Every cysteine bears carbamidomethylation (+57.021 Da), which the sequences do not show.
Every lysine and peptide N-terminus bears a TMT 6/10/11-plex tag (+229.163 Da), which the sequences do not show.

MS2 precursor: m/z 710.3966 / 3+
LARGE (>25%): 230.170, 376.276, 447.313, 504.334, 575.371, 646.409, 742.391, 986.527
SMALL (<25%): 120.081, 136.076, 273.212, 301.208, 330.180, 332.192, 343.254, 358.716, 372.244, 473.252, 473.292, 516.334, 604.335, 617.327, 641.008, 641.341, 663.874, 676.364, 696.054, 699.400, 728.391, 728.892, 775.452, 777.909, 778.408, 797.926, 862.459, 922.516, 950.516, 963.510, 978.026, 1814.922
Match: AATSRYTLNFEAAQK
Probability correct: 0.99
Competing matches: none close
Calculated mass: 2128.1682 Da; Error: -0.1 ppm; Intensity explained: 65%; Bond coverage: 10 of 14; From protein: Versican core protein (VCAN, P13611); Taxon: Homo sapiens
Annotation: imm. F (120.081); imm. Y (136.076); tag ion (230.170); a1 (273.212); b1 (301.208); b5++ (358.716); b2 (372.244); y1 (376.276); b3 (473.292); y2 (504.334); y3 (575.371); b9++ (604.335); y4 (646.409); b5-NH3 (699.400); b11++ (742.391); y5 (775.452); b12++ (777.909); b12++ isotope (778.408); b6-NH3 (862.459); y6 (922.516); b7-NH3 (963.510)

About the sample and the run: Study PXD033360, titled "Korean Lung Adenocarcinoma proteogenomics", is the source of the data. This sample is of Homo sapiens origin. Sample conditions: material: lung tissue; clinical group: never-smoker lung adenocarcinoma without EGFR or ALK alteration; extract: tryptic peptides, high-pH reversed-phase fraction, global proteome; fraction: 6. Digest: trypsin. MS instrument: Q Exactive | fragmentation: HCD.